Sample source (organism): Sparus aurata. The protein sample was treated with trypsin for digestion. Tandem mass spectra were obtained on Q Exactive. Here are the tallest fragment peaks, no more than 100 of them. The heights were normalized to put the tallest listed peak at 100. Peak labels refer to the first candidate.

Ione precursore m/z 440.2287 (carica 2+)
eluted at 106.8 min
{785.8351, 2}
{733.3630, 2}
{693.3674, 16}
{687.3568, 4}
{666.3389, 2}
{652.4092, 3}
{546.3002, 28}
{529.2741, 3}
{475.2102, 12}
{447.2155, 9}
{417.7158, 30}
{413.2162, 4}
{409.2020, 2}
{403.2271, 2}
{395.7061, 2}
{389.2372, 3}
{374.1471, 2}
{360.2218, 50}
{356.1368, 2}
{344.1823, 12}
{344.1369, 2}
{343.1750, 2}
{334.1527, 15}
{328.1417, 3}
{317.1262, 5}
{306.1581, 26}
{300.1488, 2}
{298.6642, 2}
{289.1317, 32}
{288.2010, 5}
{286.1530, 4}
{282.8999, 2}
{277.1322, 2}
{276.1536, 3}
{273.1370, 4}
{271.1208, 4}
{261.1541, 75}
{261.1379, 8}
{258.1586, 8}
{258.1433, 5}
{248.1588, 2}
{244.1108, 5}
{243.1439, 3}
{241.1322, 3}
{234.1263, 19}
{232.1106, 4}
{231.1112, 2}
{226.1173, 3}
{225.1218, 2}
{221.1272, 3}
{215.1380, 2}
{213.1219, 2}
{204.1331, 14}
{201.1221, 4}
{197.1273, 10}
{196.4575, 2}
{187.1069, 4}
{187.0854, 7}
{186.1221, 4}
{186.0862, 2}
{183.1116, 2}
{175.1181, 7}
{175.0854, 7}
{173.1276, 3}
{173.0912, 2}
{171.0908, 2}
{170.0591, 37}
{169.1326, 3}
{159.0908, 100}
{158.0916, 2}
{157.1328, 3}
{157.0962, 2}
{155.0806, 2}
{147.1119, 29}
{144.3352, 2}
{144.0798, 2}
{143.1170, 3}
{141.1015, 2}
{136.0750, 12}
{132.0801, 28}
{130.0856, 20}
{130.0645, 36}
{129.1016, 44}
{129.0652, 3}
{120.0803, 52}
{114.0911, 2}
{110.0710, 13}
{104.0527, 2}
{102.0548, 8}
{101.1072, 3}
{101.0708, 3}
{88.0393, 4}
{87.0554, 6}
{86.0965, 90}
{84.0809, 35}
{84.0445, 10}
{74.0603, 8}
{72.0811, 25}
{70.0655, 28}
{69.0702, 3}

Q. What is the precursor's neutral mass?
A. In daltons, 878.443, from (m/z − 1.00728) × 2.

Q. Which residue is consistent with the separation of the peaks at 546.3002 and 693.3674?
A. Spacing 147.0672 -> phenylalanine (F), residue mass 147.0684.

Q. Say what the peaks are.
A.
ion	m/z
y1 +K	147.11
y2 +G	204.13
y3 +G	261.15
y4 +V	360.22
y5 +W	546.30
y6 +F	693.37
b2 +WF	334.15
y1-H2O	129.10
y1-NH3	130.09
y2-H2O	186.12
y2-NH3	187.11
y3-H2O	243.14
y5-NH3	529.27
a2	306.16
int VG	157.10
int WV-CO	258.16
int WV	286.15
int WVG	343.18
Imm-V	72.08
Imm-K-NH3	84.08
Imm-K	101.11
Imm-F	120.08
Imm-W	159.09

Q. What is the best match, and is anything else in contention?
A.
1. WFWVGGK	99%

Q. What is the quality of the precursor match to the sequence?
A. Since the calculated m/z is 440.2292, the error works out to -1.2 ppm.

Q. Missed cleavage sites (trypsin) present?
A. None.